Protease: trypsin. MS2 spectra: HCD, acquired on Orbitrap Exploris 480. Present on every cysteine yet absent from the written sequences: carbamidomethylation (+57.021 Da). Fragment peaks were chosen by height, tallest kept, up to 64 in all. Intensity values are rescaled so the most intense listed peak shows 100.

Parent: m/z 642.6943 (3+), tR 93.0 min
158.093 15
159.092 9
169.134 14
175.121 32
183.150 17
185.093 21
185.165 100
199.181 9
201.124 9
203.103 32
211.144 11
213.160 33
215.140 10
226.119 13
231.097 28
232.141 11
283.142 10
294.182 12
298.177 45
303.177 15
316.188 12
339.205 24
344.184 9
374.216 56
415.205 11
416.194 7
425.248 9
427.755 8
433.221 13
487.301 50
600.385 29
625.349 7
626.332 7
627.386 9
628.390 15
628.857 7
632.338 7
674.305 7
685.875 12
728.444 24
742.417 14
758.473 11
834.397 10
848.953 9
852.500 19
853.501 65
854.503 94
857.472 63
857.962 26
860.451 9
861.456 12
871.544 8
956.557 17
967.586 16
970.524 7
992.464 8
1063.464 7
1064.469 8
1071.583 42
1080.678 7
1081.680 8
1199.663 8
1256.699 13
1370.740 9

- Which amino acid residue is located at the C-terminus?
  Arginine (R).

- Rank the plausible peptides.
  VITELNGKDVEQLIAAGR
Probability correct: 99%

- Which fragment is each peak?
  158.093 -> y1-NH3, 175.121 -> y1, 185.165 -> a2, 213.160 -> b2, 215.140 -> internal-IT, 231.097 -> internal-TE, 232.141 -> y2, 303.177 -> y3, 344.184 -> internal-ITE, 374.216 -> y4, 487.301 -> y5, 600.385 -> y6, 628.857 -> y12(2+), 685.875 -> y13(2+), 728.444 -> y7, 742.417 -> y14(2+), 848.953 -> y16-NH3(2+), 956.557 -> y9, 970.524 -> b9, 1071.583 -> y10, 1256.699 -> y12, 1370.740 -> y13
Probably co-isolated: TTFFHHEYPWILSASDDQTIR (4+, m/z 641.81): 203.103 -> b2, 632.338 -> y5, 834.397 -> y7, 992.464 -> y9, 1063.464 -> b8